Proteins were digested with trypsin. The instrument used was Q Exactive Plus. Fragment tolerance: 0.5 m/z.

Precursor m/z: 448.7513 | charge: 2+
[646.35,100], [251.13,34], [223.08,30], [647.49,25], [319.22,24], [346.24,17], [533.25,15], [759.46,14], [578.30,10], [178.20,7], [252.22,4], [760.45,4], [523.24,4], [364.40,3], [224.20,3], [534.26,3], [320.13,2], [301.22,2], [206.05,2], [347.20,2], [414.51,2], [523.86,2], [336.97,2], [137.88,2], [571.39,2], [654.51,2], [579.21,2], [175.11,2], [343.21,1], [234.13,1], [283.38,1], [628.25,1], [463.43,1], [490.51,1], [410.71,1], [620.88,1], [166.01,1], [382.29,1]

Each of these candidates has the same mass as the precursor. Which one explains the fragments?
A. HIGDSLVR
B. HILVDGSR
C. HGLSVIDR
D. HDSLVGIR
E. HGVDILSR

B

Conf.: 0.99
Fragment matches: {"y6": 646.35, "b2": 251.13, "a2": 223.08, "y6+i": 647.49, "y3": 319.22, "b3-H2O": 346.24, "y5": 533.25, "y7": 759.46, "b5": 578.30, "y7+i": 760.45, "b3": 364.40, "y5+i": 534.26, "y3-H2O": 301.22, "b5+i": 579.21, "y1": 175.11}